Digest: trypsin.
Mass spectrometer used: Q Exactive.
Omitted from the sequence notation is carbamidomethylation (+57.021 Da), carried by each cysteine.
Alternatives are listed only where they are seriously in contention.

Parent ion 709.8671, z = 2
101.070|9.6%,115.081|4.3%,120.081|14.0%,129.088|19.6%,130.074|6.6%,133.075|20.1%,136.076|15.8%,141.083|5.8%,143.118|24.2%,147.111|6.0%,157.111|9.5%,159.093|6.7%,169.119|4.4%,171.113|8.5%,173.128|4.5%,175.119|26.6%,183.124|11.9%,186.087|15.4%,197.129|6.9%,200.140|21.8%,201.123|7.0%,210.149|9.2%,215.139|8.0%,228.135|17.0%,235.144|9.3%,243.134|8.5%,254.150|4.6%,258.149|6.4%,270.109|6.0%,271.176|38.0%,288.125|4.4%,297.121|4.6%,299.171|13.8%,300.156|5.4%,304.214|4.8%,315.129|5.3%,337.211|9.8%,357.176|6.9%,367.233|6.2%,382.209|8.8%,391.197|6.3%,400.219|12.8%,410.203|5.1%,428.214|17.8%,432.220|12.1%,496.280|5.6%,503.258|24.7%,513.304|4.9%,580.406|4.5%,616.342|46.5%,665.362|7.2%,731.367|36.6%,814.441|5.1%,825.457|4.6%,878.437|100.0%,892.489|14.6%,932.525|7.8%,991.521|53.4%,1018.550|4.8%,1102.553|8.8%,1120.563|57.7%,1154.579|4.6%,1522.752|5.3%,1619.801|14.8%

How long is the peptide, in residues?
A total of 14 residues.

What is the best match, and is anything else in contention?
  AGGIEIFDIAGAER, probability 99%

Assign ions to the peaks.
y8 = 878.437; y10 = 1120.563; y9 = 991.521; y6 = 616.342; a4 = 271.176; y7 = 731.367; y1 = 175.119; y5 = 503.258; int. GI-28 = 143.118; b5 = 428.214; int. GGI = 228.135; b3 = 186.087; imm. F = 120.081; b4 = 299.171; a5 = 400.219; y4 = 432.220; a2 = 101.070; y10-18 = 1102.553; int. IE = 243.134; int. GI = 171.113; int. IE-28 = 215.139; int. GGIE = 357.176; int. GIE = 300.156; b5-18 = 410.203

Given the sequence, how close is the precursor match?
The deviation from the calculated m/z of 709.8673 is -0.3 ppm.

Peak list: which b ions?
b3, b4 and b5.

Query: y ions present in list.
y1, y4, y5, y6, y7, y8, y9 and y10.